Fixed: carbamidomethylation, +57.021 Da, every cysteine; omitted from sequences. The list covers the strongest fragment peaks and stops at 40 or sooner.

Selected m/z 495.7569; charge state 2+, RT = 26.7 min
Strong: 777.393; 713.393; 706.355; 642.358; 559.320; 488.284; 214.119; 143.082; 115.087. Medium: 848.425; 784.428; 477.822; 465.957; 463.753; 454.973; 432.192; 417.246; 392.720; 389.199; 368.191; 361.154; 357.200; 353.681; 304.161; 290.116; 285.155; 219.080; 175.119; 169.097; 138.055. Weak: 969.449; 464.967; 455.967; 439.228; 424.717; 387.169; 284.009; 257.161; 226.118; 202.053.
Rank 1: AAAAM[Oxidation]AALER, probability 99%
Modified residues: oxidation on M5
Precursor mass error: +2.9 ppm
Share of listed intensity explained: 87%
Bond coverage: 8 of 9
Organism: Homo sapiens
Neutral mass: 989.499 Da
Labelled peaks: 115.087 -> a2 | 143.082 -> b2 | 175.119 -> y1 | 214.119 -> b3 | 219.080 -> int AM[Oxidation] | 257.161 -> a4 | 285.155 -> b4 | 290.116 -> int AAM[Oxidation] | 304.161 -> y2 | 353.681 -> y6++ | 357.200 -> y7-CH4SO++ | 361.154 -> int AAAM[Oxidation] | 368.191 -> b5-CH4SO | 389.199 -> y7++ | 392.720 -> y8-CH4SO++ | 417.246 -> y3 | 424.717 -> y8++ | 432.192 -> b5 | 439.228 -> b6-CH4SO | 463.753 -> parent-CH4SO++ | 488.284 -> y4 | 559.320 -> y5 | 642.358 -> y6-CH4SO | 706.355 -> y6 | 713.393 -> y7-CH4SO | 777.393 -> y7 | 784.428 -> y8-CH4SO | 848.425 -> y8

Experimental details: Sample species: Homo sapiens. The proteins were cleaved with trypsin. Fragmentation by HCD.